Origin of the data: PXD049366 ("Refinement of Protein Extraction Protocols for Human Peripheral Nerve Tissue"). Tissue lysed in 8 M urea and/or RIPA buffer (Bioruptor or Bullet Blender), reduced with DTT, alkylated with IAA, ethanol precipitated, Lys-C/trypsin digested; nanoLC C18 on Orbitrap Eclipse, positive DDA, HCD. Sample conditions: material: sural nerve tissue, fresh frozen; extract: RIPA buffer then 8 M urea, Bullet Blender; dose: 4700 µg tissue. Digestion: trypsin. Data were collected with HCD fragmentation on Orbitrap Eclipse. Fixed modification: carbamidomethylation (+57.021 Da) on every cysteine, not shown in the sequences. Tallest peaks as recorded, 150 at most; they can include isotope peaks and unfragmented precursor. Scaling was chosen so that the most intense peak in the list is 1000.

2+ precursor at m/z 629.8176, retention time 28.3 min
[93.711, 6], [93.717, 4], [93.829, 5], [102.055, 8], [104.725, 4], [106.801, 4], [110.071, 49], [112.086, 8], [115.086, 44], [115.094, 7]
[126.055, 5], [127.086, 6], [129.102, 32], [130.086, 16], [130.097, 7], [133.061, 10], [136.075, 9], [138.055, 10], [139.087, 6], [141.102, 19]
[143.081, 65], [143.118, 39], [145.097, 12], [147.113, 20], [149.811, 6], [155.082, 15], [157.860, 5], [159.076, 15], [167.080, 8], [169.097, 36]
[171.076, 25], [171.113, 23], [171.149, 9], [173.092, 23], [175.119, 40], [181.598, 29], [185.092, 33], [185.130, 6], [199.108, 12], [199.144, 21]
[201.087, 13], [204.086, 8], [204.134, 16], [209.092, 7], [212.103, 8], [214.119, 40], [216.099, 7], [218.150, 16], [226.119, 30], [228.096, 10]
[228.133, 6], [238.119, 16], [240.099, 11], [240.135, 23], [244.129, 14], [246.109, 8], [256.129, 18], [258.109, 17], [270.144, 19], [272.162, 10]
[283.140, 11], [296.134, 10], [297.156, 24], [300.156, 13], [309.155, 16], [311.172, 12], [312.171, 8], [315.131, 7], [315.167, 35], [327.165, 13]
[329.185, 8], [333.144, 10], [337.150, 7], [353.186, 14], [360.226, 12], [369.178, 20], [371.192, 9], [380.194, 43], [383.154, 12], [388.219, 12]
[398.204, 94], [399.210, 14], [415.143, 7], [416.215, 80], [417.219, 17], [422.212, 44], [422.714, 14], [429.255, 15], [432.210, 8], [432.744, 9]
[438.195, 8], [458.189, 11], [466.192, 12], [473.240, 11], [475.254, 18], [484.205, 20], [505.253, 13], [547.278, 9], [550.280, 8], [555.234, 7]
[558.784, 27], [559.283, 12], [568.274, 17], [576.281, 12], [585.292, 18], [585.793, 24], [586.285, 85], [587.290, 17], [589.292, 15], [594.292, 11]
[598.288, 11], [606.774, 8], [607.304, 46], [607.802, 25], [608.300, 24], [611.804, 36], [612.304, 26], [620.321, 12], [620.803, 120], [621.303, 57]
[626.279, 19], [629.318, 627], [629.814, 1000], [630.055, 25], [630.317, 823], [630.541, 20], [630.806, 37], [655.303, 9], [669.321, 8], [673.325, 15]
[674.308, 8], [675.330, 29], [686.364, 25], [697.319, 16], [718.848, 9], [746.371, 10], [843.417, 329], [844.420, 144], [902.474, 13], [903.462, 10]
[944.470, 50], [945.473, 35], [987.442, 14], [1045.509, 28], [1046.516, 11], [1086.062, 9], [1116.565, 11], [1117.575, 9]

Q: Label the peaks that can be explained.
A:
- imm E, 102.06
- a2, 115.09
- y1-H2O, 129.10
- y1-NH3, 130.09
- PA-CO internal, 141.10
- b2, 143.08
- AT-CO internal, 145.10
- y1, 147.11
- AT-H2O internal, 155.08
- PA internal, 169.10
- TP-CO internal, 171.11
- AT internal, 173.09
- TP internal, 199.11
- AE internal, 201.09
- b3, 214.12
- y2, 218.15
- AAT-H2O internal, 226.12
- PAA internal, 240.14
- AAT internal, 244.13
- DAA internal, 258.11
- TPA internal, 270.14
- y3-NH3, 272.16
- b4-H2O, 297.16
- TTP internal, 300.16
- b4, 315.17
- y4, 360.23
- PAAE internal, 369.18
- ATTP internal, 371.19
- a5, 388.22
- b5-H2O, 398.20
- b5-H2O 13C, 399.21
- b5, 416.22
- b5 13C, 417.22
- y9^2+, 422.21
- y9^2+ 13C, 422.71
- y5, 475.25
- PAAED internal, 484.21
- y12^2+, 558.78
- y12^2+ 13C, 559.28
- y13-H2O^2+, 585.29
- y13-NH3^2+, 585.79
- y6-H2O, 586.29
- y6-H2O 13C, 587.29
- y13^2+, 594.29
- precursor-H2O^2+, 620.80
- precursor-H2O^2+ 13C, 621.30
- precursor^2+, 629.81
- precursor^2+ 13C, 630.32
- y7, 675.33
- y8, 746.37
- y9, 843.42
- y9 13C, 844.42
- y10, 944.47
- y10 13C, 945.47
- y11, 1045.51
- y11 13C, 1046.52
- y12, 1116.57
- y12 13C, 1117.58

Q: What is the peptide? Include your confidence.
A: AAATTPAAEDAAAK
Match probability: 0.99

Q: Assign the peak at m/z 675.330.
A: The ion at m/z 675.330 is y7, corresponding to the last 7 residues (AEDAAAK), charge 1+.

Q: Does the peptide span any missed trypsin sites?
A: No.